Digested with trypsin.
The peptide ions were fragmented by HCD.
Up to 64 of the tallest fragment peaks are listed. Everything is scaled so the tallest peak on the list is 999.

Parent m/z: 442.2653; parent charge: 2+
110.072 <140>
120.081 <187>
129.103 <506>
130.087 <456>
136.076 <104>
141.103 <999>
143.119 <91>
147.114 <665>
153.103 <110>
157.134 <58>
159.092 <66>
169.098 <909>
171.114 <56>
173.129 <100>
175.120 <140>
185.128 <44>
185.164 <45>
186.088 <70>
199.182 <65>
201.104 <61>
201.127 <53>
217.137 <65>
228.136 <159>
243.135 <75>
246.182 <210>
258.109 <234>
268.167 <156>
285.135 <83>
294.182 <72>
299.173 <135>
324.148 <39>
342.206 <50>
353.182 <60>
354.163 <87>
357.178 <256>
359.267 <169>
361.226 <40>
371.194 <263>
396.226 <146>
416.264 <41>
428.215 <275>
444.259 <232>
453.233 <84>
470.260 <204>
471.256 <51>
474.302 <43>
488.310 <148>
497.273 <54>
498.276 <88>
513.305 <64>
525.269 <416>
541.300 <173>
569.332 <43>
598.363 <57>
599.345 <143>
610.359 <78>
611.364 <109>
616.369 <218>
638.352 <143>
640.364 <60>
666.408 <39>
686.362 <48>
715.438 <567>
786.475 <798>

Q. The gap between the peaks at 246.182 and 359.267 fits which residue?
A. Observed 113.085, residue mass 113.084, matched to leucine or isoleucine (L/I).

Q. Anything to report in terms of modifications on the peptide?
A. No reportable modification.

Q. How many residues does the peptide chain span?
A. 8 residues in total.

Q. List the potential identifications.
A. PAVQELVK (0.99)

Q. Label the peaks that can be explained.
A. 129.103 [y1-H2O], 130.087 [y1-NH3], 141.103 [a2], 143.119 [internal-AV-CO], 147.114 [y1], 169.098 [b2], 171.114 [internal-AV], 228.136 [internal-VQ], 243.135 [internal-EL], 246.182 [y2], 258.109 [internal-QE], 268.167 [b3], 299.173 [internal-AVQ], 342.206 [internal-ELV], 353.182 [internal-QEL-H2O], 357.178 [internal-VQE], 359.267 [y3], 371.194 [internal-QEL], 396.226 [b4], 428.215 [internal-AVQE], 470.260 [internal-VQEL], 488.310 [y4], 497.273 [a5], 525.269 [b5], 598.363 [y5-H2O], 599.345 [y5-NH3], 610.359 [a6], 616.369 [y5], 638.352 [b6], 715.438 [y6], 786.475 [y7]

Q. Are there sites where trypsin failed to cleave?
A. Missed sites: 0.

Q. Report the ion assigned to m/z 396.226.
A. m/z 396.226 = b4; the first 4 residues (PAVQ), charge 1+.